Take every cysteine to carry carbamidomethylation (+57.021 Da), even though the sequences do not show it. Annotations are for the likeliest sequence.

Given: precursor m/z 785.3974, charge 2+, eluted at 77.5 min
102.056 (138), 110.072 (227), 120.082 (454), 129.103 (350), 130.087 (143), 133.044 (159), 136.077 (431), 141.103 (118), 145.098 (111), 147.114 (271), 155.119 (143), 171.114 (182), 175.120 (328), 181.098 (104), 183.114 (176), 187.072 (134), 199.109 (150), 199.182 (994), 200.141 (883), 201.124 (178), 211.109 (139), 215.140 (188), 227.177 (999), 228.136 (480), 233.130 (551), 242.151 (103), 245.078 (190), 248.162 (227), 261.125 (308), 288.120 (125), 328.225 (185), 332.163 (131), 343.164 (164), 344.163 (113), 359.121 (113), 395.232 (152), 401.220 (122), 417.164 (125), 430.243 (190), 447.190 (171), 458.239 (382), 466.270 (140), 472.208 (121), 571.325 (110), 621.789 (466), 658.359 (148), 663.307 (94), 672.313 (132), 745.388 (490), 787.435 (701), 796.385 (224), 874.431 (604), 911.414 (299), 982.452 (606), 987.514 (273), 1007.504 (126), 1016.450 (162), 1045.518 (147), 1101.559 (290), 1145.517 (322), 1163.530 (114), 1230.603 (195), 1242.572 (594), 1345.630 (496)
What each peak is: 147.114 = y1; 248.162 = y2; 395.232 = y3; 466.270 = y4; 796.385 = y7; 911.414 = y8; 982.452 = y9; 1145.517 = y10; 1242.572 = y11; 621.789 = y11++; 672.313 = y12++; 227.177 = b2; 328.225 = b3; 129.103 = y1-H2O; 130.087 = y1-NH3; 663.307 = y12-H2O++; 199.182 = a2; 332.163 = int. PYA; 447.190 = int. PYAD; 102.056 = imm E; 120.082 = imm F; 136.077 = imm Y
Call: LLTPYADSNEAFTK
Certainty: secure, 99%
Close rivals: none
Modified residues: none | Elemental formula: C71H108N16O24 | Calculated monoisotopic mass: 1568.7722 Da | Bonds covered: 10 of 13 | Protein: Nucleoporin (CAALFM_CR00230WA, A0A1D8PRM4) | Protein positions: 832-845

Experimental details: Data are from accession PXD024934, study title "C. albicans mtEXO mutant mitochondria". Origin (species): Candida albicans. Recorded for this sample: material: isolated mitochondria; extract: FASP trypsin digest. Protein digestion was performed with trypsin. The measurements used LTQ Orbitrap Elite as the mass spectrometer and HCD for fragmentation.